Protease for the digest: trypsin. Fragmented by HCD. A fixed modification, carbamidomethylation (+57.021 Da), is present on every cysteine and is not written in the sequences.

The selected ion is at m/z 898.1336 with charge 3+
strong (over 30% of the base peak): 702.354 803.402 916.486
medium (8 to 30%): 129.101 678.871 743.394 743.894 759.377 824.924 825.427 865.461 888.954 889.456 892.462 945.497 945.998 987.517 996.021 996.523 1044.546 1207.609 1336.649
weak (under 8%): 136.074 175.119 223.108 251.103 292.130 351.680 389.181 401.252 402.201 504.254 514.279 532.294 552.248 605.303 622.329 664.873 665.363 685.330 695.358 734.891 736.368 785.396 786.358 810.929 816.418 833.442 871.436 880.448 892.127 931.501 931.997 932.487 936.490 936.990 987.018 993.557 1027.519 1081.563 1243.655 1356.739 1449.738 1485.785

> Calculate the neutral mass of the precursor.
Mass (neutral) 2691.379 Da, computed as (m/z − 1.00728) × 3.

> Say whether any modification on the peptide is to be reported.
No, none to report.

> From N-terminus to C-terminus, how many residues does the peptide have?
Peptide length = 23 residues.

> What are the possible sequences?
KGSKMYGLKSYIEYQLTPTNTNR 99%

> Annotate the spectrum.
136.074 [Imm-Y], 175.119 [y1], 223.108 [internal-SY-CO], 251.103 [internal-SY], 292.130 [internal-YQ], 351.680 [y6++], 401.252 [b4], 402.201 [y7++], 504.254 [y4], 514.279 [b5-H2O], 532.294 [b5], 605.303 [y5], 622.329 [b11++], 678.871 [b12++], 685.330 [y6-NH3], 695.358 [b6], 702.354 [y6], 743.394 [b13++], 743.894 [b13++ isotope], 785.396 [y7-H2O], 803.402 [y7], 816.418 [b14-NH3++], 824.924 [b14++], 825.427 [b14++ isotope], 865.461 [b8], 880.448 [b15-NH3++], 888.954 [b15++], 889.456 [b15++ isotope], 892.127 [p-H2O+++], 892.462 [p-NH3+++], 916.486 [y8], 936.490 [b16-H2O++], 936.990 [b16-NH3++], 945.497 [b16++], 945.998 [b16++ isotope], 987.018 [b17-H2O++], 987.517 [b17-H2O++ isotope], 993.557 [b9], 996.021 [b17++], 996.523 [b17++ isotope], 1027.519 [y9-NH3], 1044.546 [y9], 1207.609 [y10], 1243.655 [b11], 1336.649 [y11], 1356.739 [b12], 1449.738 [y12], 1485.785 [b13]

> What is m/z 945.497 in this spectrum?
m/z 945.497 is b16++: the first 16 residues (KGSKMYGLKSYIEYQL), charge 2+.

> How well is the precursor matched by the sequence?
theoretical_mz=898.1303; error=+3.7 ppm.